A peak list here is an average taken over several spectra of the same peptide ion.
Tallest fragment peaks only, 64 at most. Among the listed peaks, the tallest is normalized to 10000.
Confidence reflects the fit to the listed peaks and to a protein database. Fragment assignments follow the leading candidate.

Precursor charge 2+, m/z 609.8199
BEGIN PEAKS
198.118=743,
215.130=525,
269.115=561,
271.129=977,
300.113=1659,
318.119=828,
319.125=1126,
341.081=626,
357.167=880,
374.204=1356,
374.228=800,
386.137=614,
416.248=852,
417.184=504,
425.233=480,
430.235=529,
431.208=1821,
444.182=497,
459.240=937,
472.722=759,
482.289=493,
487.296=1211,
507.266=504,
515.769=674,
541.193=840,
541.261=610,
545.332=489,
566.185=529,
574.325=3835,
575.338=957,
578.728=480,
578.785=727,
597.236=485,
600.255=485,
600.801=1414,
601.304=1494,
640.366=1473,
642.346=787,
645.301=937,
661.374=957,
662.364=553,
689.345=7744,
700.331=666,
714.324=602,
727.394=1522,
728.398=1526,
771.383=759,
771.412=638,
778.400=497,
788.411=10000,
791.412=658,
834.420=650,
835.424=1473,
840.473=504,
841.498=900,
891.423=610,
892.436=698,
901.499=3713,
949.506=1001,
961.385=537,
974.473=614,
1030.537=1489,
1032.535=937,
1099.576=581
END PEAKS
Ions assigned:
374.204 → y3 +QAR
487.296 → y4 +I
574.325 → y5 +S
689.345 → y6 +D
788.411 → y7 +V
901.499 → y8 +I
1030.537 → y9 +E
515.769 → y9²⁺
318.119 → b3 +TSE
431.208 → b4 +I
645.301 → b6 +VD
771.383 → y7-NH3
507.266 → y9-NH3²⁺
1099.576 → y10-H2O
300.113 → b3-H2O
714.324 → b7-H2O
600.801 → prec-H2O²⁺
601.304 → prec-NH3²⁺
575.338 → y5 13C
Peptide: TSEIVDSIQAR [very strong]
Modified residues: none; Formula: C50H87N15O20; Calculated mass: 1217.6252 Da; Explained intensity: 55%; Residues whose order the peaks leave open: T1-S2, Q9-R11

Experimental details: Derived from Zea mays. Which fragmentation method? CID.